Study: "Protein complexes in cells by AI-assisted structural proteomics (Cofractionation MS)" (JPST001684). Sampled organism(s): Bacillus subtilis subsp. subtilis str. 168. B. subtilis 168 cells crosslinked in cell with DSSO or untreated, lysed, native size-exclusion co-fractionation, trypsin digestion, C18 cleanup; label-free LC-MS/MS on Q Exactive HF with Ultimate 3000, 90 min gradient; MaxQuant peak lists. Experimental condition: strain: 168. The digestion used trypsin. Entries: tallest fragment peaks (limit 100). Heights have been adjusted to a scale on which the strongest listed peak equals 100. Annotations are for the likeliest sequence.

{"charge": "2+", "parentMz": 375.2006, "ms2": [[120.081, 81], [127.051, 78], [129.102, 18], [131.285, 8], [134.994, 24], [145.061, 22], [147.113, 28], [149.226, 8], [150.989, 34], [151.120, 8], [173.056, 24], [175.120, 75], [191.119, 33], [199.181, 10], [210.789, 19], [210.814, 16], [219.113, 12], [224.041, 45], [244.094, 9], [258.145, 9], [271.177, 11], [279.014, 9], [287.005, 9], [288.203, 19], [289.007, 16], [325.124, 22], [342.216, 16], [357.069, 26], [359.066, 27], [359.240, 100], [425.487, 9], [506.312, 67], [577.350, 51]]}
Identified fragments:
- 120.081: immonium F
- 145.061: a2
- 173.056: b2
- 175.120: y1
- 191.119: AF-CO internal
- 219.113: AF internal
- 244.094: b3
- 271.177: y2-NH3
- 288.203: y2
- 342.216: y3-NH3
- 359.240: y3
- 506.312: y4
- 577.350: y5
Putative peptide: GDAFALR
Confidence: secure
PTMs: none
Monoisotopic mass: 748.3868 Da
Backbone bonds with an ion: 5 of 6
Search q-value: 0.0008
Taxon: Bacillus subtilis
Residues the ladder does not order: G1-D2